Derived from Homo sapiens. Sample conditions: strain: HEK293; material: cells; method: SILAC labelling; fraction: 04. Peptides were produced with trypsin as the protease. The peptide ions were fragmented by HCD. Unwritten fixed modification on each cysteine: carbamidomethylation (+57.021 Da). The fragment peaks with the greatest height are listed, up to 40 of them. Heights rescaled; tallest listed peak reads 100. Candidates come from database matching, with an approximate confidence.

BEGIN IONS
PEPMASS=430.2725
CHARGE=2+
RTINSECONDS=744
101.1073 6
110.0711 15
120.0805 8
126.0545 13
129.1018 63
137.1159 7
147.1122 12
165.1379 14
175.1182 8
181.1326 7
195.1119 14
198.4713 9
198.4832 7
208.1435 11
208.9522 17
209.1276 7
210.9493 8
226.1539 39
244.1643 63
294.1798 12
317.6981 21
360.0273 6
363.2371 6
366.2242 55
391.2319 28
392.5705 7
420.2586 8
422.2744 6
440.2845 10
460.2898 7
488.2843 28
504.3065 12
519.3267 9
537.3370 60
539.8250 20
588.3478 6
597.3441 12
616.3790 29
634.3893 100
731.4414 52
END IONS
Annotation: 147.1122 (y1 +K), 244.1643 (y2 +P), 440.2845 (y4 +PV), 537.3370 (y5 +P), 634.3893 (y6 +P), 317.6981 (y6++), 731.4414 (y7 +P), 366.2242 (y7++), 226.1539 (b2 +KP), 420.2586 (b4 +PP), 616.3790 (b6 +PV), 129.1018 (y1-H2O), 422.2744 (y4-H2O), 208.1435 (b2-H2O), 209.1276 (b2-NH3), 101.1073 (a1), 195.1119 (int. PP), 294.1798 (int. PPV), 391.2319 (int. PPPV), 488.2843 (int. PPPPV)
Candidate: KPPPPVPK (0.99)
Modifications: none; Monoisotopic mass: 858.5327 Da; Precursor mass error: -2.6 ppm; Share of listed intensity explained: 76%; Residues whose order the peaks leave open: P5-V6